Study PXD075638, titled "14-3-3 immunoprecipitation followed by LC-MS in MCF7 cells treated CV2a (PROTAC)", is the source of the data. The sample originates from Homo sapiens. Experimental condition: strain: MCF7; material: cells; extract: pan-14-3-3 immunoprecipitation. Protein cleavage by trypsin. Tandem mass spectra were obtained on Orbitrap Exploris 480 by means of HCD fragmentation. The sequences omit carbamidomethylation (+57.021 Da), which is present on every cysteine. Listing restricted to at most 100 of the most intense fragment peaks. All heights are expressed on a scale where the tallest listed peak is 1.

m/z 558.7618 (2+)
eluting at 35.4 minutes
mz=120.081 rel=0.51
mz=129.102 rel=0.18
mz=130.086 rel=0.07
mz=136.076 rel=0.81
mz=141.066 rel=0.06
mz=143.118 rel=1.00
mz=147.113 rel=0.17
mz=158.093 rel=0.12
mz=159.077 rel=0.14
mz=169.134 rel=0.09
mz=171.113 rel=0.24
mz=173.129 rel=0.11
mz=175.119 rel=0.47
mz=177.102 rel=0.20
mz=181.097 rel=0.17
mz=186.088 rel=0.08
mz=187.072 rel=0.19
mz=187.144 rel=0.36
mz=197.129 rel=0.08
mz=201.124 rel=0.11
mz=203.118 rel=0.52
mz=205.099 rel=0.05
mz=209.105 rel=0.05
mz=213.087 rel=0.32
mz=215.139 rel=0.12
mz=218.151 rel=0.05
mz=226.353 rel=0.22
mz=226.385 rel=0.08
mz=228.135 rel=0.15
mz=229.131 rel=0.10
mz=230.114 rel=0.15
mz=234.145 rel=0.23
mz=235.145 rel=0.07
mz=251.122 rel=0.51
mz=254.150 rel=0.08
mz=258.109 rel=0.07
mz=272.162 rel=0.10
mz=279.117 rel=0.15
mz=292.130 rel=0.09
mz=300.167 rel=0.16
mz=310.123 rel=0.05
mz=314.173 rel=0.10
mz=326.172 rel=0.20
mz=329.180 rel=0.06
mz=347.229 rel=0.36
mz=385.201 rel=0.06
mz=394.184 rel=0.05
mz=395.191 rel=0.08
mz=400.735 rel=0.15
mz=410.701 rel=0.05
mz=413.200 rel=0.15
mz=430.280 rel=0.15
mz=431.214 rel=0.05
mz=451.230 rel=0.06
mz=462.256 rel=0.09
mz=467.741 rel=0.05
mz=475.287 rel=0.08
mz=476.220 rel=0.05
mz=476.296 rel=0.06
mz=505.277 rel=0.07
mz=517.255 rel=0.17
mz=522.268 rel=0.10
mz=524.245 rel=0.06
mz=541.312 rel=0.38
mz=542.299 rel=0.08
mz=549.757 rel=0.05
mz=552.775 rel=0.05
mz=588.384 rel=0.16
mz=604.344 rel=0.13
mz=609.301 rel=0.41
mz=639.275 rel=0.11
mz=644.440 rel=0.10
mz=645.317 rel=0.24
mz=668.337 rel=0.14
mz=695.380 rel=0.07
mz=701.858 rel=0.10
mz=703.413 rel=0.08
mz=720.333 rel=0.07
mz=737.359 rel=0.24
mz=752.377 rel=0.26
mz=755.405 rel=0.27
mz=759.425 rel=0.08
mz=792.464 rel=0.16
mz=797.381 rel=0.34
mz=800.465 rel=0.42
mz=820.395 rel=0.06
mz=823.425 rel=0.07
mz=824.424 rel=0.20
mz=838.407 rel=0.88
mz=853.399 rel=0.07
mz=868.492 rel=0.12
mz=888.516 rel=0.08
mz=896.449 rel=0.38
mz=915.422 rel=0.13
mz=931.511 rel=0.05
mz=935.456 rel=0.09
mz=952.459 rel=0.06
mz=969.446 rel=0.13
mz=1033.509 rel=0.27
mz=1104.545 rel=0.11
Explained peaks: y1+ 175.119 | y3+ 451.230 | y4+ 522.268 | y5+ 609.301 | y6+ 737.359 | y7+ 838.407 | y8+ 969.446 | b2+ 279.117 | y1-NH3+ 158.093 | y6-NH3+ 720.333 | y7-H2O+ 820.395 | y7-H2O++ 410.701 | y8-H2O++ 476.220 | a2+ 251.122 | precursor-H2O++ 549.757 | imm. F 120.081
Interpretation: FMTQSAFER [0.99]
Modified residues: none | Calculated monoisotopic mass: 1115.5070 Da | Precursor mass error: +1.8 ppm | Bonds covered: 7 of 8 | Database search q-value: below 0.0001 | From protein: Protein TANC1 (TANC1, Q9C0D5) | Location: 745-753 | Species: Homo sapiens | Observed mass: 1115.509 Da | Order not fixed by the main ion series: F7-E8
Likely interfering peptide: GITINAAHVEYSTAAR (3+, m/z 558.62): b2+ 171.113 | b3+ 272.162 | y5+ 505.277 | y6+ 668.337 | y7+ 797.381 | y8+ 896.449 | y9+ 1033.509 | y10+ 1104.545